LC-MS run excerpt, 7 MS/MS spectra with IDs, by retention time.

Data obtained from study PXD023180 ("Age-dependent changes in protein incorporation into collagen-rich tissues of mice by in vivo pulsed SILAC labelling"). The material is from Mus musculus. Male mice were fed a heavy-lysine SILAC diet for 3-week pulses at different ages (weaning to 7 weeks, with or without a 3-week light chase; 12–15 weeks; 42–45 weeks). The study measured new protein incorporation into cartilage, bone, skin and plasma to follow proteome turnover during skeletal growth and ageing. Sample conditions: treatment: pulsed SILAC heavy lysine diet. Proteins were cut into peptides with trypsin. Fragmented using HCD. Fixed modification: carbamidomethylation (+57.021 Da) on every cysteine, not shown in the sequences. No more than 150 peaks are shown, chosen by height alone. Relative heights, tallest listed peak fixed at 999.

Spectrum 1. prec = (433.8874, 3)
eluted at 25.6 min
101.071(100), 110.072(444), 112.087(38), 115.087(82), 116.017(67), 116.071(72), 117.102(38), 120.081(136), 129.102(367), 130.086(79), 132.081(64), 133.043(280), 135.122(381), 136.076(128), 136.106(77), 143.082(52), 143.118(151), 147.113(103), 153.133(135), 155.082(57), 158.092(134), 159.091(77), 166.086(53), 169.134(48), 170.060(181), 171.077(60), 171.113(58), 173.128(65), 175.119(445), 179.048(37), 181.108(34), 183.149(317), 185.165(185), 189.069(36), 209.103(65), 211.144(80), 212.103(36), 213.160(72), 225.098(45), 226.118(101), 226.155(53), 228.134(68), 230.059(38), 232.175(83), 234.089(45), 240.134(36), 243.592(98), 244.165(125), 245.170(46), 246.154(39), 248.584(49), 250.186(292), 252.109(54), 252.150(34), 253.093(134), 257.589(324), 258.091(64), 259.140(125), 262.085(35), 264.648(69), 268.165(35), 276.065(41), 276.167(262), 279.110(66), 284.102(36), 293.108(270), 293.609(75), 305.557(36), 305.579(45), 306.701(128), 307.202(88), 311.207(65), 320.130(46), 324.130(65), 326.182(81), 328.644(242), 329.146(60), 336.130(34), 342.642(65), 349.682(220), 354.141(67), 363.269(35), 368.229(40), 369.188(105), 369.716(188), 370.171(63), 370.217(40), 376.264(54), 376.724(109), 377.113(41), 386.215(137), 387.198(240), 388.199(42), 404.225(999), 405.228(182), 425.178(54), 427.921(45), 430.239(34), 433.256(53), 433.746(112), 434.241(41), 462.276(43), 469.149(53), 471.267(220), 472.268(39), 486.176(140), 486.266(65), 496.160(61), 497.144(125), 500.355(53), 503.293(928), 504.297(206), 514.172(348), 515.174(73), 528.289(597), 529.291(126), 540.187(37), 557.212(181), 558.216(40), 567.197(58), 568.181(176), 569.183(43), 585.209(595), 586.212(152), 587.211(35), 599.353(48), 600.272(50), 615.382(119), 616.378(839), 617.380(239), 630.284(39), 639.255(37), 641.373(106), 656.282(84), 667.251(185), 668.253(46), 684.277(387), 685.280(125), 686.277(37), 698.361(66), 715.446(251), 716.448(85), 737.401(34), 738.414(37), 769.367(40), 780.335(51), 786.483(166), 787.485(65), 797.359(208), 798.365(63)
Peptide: CTDHAVLVQTR - 99%
Precursor mass error: +0.2 ppm | Bonds covered: 9 of 10 | Source protein: Fibronectin (Fn1, P11276) | Order not shown by the fragments: C1-T2
Ion assignments:
101.071: imm. Q
110.072: imm. H
112.087: imm. R-17
133.043: a1
143.118: internal AV-28
158.092: y1-17
171.113: internal AV
175.119: y1
181.108: internal HA-28
185.165: internal VL-28
209.103: internal HA
213.160: internal VL
225.098: internal DH-28
228.134: internal VQ
234.089: a2
248.584: b4-18^2
252.150: y4^2
253.093: internal DH
257.589: b4^2
258.091: b4^2 iso1
259.140: y2-17
262.085: b2
276.167: y2
284.102: b5-18^2
293.108: b5^2
293.609: b5^2 iso1
324.130: internal DHA
336.130: internal TDH-18
342.642: b6^2
354.141: internal TDH
377.113: b3
386.215: y3-18
387.198: y3-17
388.199: y3-17 iso1
404.225: y3
405.228: y3 iso1
425.178: internal TDHA
462.276: y8^2
486.176: a4
486.266: y4-17
496.160: b4-18
503.293: y4
504.297: y4 iso1
514.172: b4
515.174: b4 iso1
557.212: a5
558.216: a5 iso1
567.197: b5-18
585.209: b5
586.212: b5 iso1
587.211: b5 iso2
599.353: y5-17
616.378: y5
617.380: y5 iso1
656.282: a6
684.277: b6
685.280: b6 iso1
686.277: b6 iso2
715.446: y6
716.448: y6 iso1
769.367: a7
786.483: y7
787.485: y7 iso1
797.359: b7
798.365: b7 iso1

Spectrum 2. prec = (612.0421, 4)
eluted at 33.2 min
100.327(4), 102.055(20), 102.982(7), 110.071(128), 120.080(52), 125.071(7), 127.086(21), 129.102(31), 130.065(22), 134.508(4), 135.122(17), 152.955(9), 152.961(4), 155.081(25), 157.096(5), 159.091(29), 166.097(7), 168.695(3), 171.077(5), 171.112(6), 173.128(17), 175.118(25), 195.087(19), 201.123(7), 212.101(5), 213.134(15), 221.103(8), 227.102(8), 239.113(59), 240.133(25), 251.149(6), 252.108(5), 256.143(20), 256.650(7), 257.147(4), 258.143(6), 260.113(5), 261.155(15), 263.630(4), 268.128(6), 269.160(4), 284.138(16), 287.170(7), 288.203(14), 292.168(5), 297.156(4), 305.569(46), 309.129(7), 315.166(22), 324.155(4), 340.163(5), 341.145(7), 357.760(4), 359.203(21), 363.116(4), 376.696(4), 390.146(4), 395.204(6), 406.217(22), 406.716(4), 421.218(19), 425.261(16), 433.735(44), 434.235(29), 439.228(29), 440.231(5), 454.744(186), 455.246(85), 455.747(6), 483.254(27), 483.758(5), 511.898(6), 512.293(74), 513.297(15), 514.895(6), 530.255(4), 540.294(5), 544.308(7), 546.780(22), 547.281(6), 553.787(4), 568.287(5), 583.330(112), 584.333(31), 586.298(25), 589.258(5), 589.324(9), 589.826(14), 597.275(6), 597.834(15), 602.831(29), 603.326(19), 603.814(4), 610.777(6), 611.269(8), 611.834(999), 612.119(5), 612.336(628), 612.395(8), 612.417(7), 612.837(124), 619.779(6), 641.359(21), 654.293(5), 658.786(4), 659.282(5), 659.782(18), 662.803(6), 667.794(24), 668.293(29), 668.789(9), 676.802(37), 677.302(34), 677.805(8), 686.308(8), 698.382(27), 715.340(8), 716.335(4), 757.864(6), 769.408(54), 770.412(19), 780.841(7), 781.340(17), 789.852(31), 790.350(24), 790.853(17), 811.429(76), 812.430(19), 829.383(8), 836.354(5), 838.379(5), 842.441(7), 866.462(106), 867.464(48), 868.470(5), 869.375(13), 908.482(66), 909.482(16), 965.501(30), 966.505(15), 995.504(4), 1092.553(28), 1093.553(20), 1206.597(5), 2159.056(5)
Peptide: HTTVFENTNGHNPEPWASHLR with an M+1 precursor - 99%
Bonds covered: 17 of 20 | Source protein: Melanotransferrin (Meltf, Q9R0R1) | Order not shown by the fragments: H1-T2, N9-H11
Ion assignments:
102.055: imm. E
110.071: imm. H
120.080: imm. F
159.091: imm. W
173.128: internal TV-28
175.118: y1
195.087: internal GH
201.123: internal TV
212.101: internal NP
213.134: y3^2
221.103: b2-18
227.102: internal PE
239.113: b2
251.149: internal HL
252.108: internal HN
256.143: internal PW-28
256.650: y4^2
257.147: internal PW-28 iso1
284.138: internal PW
288.203: y2
292.168: y5^2
309.129: internal NGH
324.155: internal PEP
340.163: b3
341.145: internal NPE
376.696: y6-17^2
421.218: b4-18
425.261: y3
433.735: y7^2
434.235: y7^2 iso1
439.228: b4
440.231: b4 iso1
512.293: y4
513.297: y4 iso1
546.780: y9^2
547.281: y9^2 iso1
568.287: b5-18
583.330: y5
584.333: y5 iso1
586.298: b5
619.779: b11^2
667.794: b12-18^2
668.293: b12-17^2
668.789: b12-17^2 iso1
676.802: b12^2
677.302: b12^2 iso1
677.805: b12^2 iso2
715.340: b6
757.864: y13^2
769.408: y6
770.412: y6 iso1
780.841: b14-18^2
781.340: b14-17^2
789.852: b14^2
790.350: b14^2 iso1
790.853: b14^2 iso2
829.383: b7
838.379: b15^2
866.462: y7
867.464: y7 iso1
868.470: y7 iso2
995.504: y8
1092.553: y9
1093.553: y9 iso1
1206.597: y10

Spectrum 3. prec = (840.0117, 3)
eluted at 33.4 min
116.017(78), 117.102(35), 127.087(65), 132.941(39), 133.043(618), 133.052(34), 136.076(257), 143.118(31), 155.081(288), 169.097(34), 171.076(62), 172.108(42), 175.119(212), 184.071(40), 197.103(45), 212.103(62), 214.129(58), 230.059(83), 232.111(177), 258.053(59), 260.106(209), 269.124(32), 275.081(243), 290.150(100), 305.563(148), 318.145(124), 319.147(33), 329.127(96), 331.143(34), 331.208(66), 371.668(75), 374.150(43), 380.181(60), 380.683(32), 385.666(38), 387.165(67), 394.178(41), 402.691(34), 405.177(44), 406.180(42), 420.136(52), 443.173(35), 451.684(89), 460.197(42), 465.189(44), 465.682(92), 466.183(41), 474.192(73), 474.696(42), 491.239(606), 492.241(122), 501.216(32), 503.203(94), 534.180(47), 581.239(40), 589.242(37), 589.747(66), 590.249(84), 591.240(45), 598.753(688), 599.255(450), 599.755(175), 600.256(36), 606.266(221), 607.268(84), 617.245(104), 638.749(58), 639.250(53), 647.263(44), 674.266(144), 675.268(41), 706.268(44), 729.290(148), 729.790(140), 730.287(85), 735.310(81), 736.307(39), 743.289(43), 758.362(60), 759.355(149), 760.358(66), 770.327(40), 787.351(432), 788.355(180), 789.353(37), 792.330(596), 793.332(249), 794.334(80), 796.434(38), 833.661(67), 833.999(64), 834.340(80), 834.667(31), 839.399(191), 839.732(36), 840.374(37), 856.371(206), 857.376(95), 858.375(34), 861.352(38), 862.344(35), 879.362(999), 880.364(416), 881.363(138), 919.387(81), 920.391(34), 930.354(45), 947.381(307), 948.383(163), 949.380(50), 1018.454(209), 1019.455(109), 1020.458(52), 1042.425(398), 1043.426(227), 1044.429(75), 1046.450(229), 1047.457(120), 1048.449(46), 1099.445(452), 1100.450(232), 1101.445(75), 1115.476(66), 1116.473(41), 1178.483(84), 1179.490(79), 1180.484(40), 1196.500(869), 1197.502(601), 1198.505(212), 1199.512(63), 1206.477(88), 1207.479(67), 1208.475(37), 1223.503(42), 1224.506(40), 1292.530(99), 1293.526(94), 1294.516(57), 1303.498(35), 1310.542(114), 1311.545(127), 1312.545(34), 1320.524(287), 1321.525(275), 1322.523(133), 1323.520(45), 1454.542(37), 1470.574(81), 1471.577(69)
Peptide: GRCENGLCVCNPGYSGEDCGVR with an M+2 precursor - 99%
Bonds covered: 18 of 21 | Order not shown by the fragments: G1-R2, C3-E4, G20-V21
Ion assignments:
127.087: internal PG-28
133.043: imm. C(cam)
136.076: imm. Y
155.081: internal PG
175.119: y1
197.103: b2-17
212.103: internal NP
214.129: b2
232.111: internal CV-28
260.106: internal CV
269.124: internal NPG
275.081: internal CN
318.145: internal PGY
319.147: internal PGY iso1
329.127: b6-17^2
331.143: internal GLC
331.208: y3
374.150: internal VCN
385.666: b7-17^2
394.178: b7^2
405.177: internal PGYS
420.136: internal CVC
465.189: b8-18^2
465.682: b8-17^2
466.183: b8-17^2 iso1
474.192: b8^2
474.696: b8^2 iso1
491.239: y4
492.241: y4 iso1
503.203: b4
534.180: internal CVCN
589.242: y5-17
589.747: y11-18^2
590.249: y11-18^2 iso1
591.240: internal PGYSGE
598.753: y11^2
599.255: y11^2 iso1
599.755: y11^2 iso2
600.256: y11^2 iso3
606.266: y5
607.268: y5 iso1
617.245: b5
647.263: y12-17^2
674.266: b6
675.268: b6 iso1
729.290: b13-17^2
729.790: b13-17^2 iso1
730.287: b13-17^2 iso2
735.310: y6
736.307: y6 iso1
759.355: a7
760.358: a7 iso1
770.327: b7-17
787.351: b7
788.355: b7 iso1
789.353: b7 iso2
792.330: y7
793.332: y7 iso1
794.334: y7 iso2
833.661: precursor-17^3
833.999: precursor-17^3 iso1
834.340: precursor-17^3 iso2
861.352: y8-18
879.362: y8
880.364: y8 iso1
881.363: y8 iso2
919.387: a8
920.391: a8 iso1
930.354: b8-17
947.381: b8
948.383: b8 iso1
949.380: b8 iso2
1018.454: a9
1019.455: a9 iso1
1020.458: a9 iso2
1042.425: y9
1043.426: y9 iso1
1044.429: y9 iso2
1046.450: b9
1047.457: b9 iso1
1099.445: y10
1100.450: y10 iso1
1101.445: y10 iso2
1178.483: y11-18
1179.490: y11-18 iso1
1180.484: y11-18 iso2
1196.500: y11
1197.502: y11 iso1
1198.505: y11 iso2
1199.512: y11 iso3
1206.477: b10
1207.479: b10 iso1
1208.475: b10 iso2
1292.530: y12-18
1293.526: y12-18 iso1
1303.498: b11-17
1310.542: y12
1311.545: y12 iso1
1312.545: y12 iso2
1320.524: b11
1321.525: b11 iso1
1322.523: b11 iso2
1323.520: b11 iso3
1470.574: y13
1471.577: y13 iso1

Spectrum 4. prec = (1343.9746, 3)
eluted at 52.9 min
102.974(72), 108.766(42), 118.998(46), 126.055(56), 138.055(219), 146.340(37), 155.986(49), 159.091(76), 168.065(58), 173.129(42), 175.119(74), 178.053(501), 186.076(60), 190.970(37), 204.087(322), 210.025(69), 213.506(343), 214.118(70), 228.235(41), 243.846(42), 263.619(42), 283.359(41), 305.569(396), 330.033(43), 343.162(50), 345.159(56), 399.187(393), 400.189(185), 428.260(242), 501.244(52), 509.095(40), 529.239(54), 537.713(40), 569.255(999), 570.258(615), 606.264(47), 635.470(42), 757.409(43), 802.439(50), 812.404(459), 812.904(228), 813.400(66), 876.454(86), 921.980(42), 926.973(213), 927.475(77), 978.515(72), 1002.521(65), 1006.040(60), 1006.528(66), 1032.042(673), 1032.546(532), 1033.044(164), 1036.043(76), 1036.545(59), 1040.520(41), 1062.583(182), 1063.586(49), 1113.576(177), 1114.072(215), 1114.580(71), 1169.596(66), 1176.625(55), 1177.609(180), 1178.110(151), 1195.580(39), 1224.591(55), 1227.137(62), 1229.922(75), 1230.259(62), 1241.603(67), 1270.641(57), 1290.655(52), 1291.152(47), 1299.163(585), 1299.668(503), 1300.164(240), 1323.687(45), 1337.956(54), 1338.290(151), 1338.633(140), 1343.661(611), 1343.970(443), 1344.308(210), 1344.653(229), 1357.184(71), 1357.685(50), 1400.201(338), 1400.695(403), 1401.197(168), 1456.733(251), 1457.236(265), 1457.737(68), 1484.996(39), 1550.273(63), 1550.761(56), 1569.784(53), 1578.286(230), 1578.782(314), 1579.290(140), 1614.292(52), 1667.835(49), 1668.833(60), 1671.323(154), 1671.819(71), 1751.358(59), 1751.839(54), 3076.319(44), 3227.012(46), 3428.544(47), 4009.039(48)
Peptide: GGLDWCN[+0.9840]AGWLSDGSVQYPITKPREPCGGQNTVPGVR - 85%
Precursor mass error: +3.0 ppm | Bonds covered: 18 of 36 | Source protein: Hyaluronan and proteoglycan link protein 1 (Hapln1, Q9QUP5) | Order not shown by the fragments: G1-D4, N7-A8, G9-W10, S12-D13, P19-I20, P23-E25, P26-V33, P34-V36
Ion assignments:
159.091: imm. W
175.119: y1
343.162: b4
428.260: y4
501.244: a5
529.239: b5
812.404: y15^2
812.904: y15^2 iso1
813.400: y15^2 iso2
876.454: y16^2
926.973: y17^2
927.475: y17^2 iso1
1032.042: y19^2
1032.546: y19^2 iso1
1033.044: y19^2 iso2
1113.576: y20^2
1114.072: y20^2 iso1
1114.580: y20^2 iso2
1177.609: y21^2
1178.110: y21^2 iso1
1227.137: y22^2
1241.603: y12
1270.641: y23^2
1290.655: y24-17^2
1291.152: y24-17^2 iso1
1299.163: y24^2
1299.668: y24^2 iso1
1300.164: y24^2 iso2
1337.956: precursor-18^3
1338.290: precursor-17^3
1338.633: precursor-17^3 iso1
1343.970: precursor^3
1344.308: precursor^3 iso1
1344.653: precursor^3 iso2
1400.201: y26^2
1400.695: y26^2 iso1
1401.197: y26^2 iso2
1456.733: y27^2
1457.236: y27^2 iso1
1457.737: y27^2 iso2
1569.784: y29-17^2
1578.286: y29^2
1578.782: y29^2 iso1
1579.290: y29^2 iso2
1671.323: y31^2
1671.819: y31^2 iso1

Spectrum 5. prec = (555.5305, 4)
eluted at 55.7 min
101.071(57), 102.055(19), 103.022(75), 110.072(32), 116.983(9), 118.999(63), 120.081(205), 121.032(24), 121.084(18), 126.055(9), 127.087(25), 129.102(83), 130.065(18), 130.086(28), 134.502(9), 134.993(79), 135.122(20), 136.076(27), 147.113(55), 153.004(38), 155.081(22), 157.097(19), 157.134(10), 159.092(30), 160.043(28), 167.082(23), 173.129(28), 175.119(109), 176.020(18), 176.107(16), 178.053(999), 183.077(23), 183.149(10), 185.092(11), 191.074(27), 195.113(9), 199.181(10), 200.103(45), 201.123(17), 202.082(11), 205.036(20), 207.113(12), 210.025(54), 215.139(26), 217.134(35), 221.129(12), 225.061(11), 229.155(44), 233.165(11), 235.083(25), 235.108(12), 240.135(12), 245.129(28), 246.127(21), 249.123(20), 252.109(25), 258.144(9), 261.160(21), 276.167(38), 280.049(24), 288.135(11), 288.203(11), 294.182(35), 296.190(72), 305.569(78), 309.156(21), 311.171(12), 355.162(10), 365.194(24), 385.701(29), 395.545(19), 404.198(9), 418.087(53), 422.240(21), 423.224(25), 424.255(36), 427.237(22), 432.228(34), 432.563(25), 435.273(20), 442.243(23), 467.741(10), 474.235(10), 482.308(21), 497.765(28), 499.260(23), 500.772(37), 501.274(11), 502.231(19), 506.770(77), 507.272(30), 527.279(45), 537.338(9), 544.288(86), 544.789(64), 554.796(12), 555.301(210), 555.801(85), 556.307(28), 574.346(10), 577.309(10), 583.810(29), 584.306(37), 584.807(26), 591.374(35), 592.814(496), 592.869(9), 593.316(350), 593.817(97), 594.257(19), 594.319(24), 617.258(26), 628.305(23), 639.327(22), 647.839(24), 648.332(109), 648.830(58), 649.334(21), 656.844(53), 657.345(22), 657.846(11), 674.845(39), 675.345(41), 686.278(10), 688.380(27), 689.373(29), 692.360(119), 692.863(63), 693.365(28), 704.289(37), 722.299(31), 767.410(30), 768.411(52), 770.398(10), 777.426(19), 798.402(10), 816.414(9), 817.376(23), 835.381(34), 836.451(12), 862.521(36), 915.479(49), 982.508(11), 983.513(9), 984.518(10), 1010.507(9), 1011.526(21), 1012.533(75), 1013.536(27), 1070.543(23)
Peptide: EKDFDSLAQPSFFDRFIR with an M+1 precursor - 99%
Bonds covered: 12 of 17 | Source protein: Collagen alpha-2(VI) chain (Col6a2, Q02788) | Order not shown by the fragments: E1-K2, D3-S6, F13-D14
Ion assignments:
101.071: imm. Q
102.055: a1
120.081: imm. F
121.084: imm. F iso1
175.119: y1
240.135: b2-18
252.109: b4-17^2
258.144: b2
288.203: y2
296.190: y4^2
355.162: b3-18
395.545: y9^3
427.237: y6^2
435.273: y3
500.772: y7^2
501.274: y7^2 iso1
502.231: b4-18
544.288: y8^2
544.789: y8^2 iso1
574.346: y4-17
583.810: y9-18^2
584.306: y9-17^2
584.807: y9-17^2 iso1
591.374: y4
592.814: y9^2
593.316: y9^2 iso1
593.817: y9^2 iso2
594.257: internal PSFFD
594.319: y9^2 iso3
617.258: b5-18
647.839: y10-18^2
648.332: y10-17^2
648.830: y10-17^2 iso1
649.334: y10-17^2 iso2
656.844: y10^2
657.345: y10^2 iso1
657.846: y10^2 iso2
689.373: y5-17
692.360: y11^2
692.863: y11^2 iso1
693.365: y11^2 iso2
704.289: b6-18
722.299: b6
817.376: b7-18
835.381: b7
1070.543: y8-17

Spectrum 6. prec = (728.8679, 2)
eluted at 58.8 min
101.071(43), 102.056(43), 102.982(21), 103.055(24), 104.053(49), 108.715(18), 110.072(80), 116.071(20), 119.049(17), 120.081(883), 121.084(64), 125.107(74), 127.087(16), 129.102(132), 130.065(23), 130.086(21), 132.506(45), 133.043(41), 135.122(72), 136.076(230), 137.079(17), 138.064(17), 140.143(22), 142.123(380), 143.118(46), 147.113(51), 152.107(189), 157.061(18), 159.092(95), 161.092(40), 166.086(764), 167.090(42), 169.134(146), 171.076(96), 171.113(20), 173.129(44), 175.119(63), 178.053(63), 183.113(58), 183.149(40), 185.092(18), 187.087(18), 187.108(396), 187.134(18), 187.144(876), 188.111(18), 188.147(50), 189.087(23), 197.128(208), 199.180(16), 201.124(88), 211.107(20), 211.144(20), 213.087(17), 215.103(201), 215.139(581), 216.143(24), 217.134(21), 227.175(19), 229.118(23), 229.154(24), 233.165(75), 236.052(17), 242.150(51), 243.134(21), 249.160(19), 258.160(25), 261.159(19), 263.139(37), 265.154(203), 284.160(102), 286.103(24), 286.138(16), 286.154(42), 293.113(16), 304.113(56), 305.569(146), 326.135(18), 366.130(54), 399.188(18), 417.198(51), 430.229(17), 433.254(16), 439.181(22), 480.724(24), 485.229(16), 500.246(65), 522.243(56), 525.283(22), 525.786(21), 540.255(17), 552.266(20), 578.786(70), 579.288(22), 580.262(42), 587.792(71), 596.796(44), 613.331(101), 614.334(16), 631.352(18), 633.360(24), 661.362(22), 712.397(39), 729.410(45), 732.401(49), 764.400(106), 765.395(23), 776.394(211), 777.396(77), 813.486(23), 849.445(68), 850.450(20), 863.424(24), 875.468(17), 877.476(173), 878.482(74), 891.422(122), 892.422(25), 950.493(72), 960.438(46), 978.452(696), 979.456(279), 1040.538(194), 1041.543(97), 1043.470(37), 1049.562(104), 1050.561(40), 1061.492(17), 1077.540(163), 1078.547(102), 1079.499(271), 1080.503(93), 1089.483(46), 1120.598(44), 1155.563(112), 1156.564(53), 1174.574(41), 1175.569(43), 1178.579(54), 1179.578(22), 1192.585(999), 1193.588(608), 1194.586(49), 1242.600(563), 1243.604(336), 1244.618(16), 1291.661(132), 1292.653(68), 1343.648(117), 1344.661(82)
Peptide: LTSDYLREVDVF - 99%
Precursor mass error: -2.3 ppm | Bonds covered: 9 of 11 | Source protein: Hyaluronan and proteoglycan link protein 1 (Hapln1, Q9QUP5) | Order not shown by the fragments: E8-D10
Ion assignments:
102.056: imm. E
120.081: imm. F
121.084: imm. F iso1
136.076: imm. Y
137.079: imm. Y iso1
161.092: internal TS-28
166.086: y1
167.090: y1 iso1
171.076: internal TS-18
187.108: internal VD-28
187.144: a2
188.111: internal VD-28 iso1
188.147: a2 iso1
189.087: internal TS
197.128: b2-18
201.124: internal EV-28
211.107: internal EV-18
215.103: internal VD
215.139: b2
216.143: b2 iso1
229.118: internal EV
265.154: y2
284.160: b3-18
286.103: internal TSD-18
304.113: internal TSD
366.130: internal SDY
399.188: b4-18
417.198: b4
433.254: internal YLR
500.246: internal REVD
552.266: a5
580.262: b5
587.792: b10-18^2
596.796: b10^2
764.400: y6
849.445: b7
850.450: b7 iso1
877.476: y7
878.482: y7 iso1
1040.538: y8
1041.543: y8 iso1
1155.563: y9
1156.564: y9 iso1
1174.574: b10-18
1175.569: b10-18 iso1
1192.585: b10
1193.588: b10 iso1
1194.586: b10 iso2
1242.600: y10
1243.604: y10 iso1
1244.618: y10 iso2
1291.661: b11
1292.653: b11 iso1
1343.648: y11
1344.661: y11 iso1

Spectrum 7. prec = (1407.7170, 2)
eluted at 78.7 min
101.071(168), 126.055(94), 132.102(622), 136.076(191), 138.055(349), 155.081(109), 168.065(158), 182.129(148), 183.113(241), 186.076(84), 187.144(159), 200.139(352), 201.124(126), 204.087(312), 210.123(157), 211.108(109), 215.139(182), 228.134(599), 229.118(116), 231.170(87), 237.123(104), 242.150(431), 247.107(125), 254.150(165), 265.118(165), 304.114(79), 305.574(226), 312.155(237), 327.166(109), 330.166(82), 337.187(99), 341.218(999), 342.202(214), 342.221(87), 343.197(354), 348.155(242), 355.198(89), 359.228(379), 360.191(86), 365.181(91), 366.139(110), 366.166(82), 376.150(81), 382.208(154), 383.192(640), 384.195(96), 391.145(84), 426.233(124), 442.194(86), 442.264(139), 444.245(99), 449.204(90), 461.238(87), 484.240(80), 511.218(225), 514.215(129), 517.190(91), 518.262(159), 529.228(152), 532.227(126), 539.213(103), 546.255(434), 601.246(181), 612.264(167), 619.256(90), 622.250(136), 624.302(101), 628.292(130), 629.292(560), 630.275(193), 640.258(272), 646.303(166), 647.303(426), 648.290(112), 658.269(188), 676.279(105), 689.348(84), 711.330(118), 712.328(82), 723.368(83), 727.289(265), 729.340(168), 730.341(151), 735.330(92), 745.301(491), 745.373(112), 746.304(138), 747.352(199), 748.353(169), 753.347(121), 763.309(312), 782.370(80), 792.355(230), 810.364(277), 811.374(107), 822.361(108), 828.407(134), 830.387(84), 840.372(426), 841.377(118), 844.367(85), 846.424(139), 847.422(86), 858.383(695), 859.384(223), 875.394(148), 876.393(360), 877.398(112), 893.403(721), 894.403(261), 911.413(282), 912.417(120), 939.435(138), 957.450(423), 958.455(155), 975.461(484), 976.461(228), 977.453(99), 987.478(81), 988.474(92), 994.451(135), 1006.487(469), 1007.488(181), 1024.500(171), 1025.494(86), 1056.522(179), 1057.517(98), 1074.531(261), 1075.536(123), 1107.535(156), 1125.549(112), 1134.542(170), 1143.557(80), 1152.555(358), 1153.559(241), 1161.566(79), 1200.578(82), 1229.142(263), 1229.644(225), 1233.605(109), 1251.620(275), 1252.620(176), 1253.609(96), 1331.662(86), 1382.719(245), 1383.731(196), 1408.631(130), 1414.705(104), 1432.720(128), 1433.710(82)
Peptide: EVTSDSGSIVVSGLTPGVEYTYTIQVL - 90%
Precursor mass error: -1.0 ppm | Bonds covered: 15 of 26 | Source protein: Fibronectin (Fn1, P11276) | Order not shown by the fragments: E1-V2, S4-D5, G13-L14, P16-I24
Ion assignments:
101.071: imm. Q
132.102: y1
136.076: imm. Y
201.124: a2
211.108: b2-18
229.118: b2
231.170: y2
254.150: internal PGV
304.114: internal TSD
312.155: b3-18
330.166: b3
341.218: y3-18
342.202: y3-17
342.221: y3-18 iso1
343.197: internal TIQ
348.155: internal TYT-18
355.198: internal TPGV
359.228: y3
366.166: internal TYT
383.192: internal PGVE
384.195: internal PGVE iso1
391.145: internal TSDS
442.264: internal TIQV
449.204: internal GVEY
514.215: b5-18
529.228: internal YTYT
532.227: b5
546.255: internal PGVEY
601.246: b6-18
619.256: b6
647.303: internal PGVEYT
658.269: b7-18
676.279: b7
745.301: b8-18
746.304: b8-18 iso1
763.309: b8
858.383: b9-18
859.384: b9-18 iso1
876.393: b9
877.398: b9 iso1
957.450: b10-18
958.455: b10-18 iso1
975.461: b10
976.461: b10 iso1
1056.522: b11-18
1057.517: b11-18 iso1
1074.531: b11
1075.536: b11 iso1
1143.557: b12-18
1161.566: b12
1200.578: b13-18
1331.662: b14
1382.719: y12
1383.731: y12 iso1
1414.705: b15-18
1432.720: b15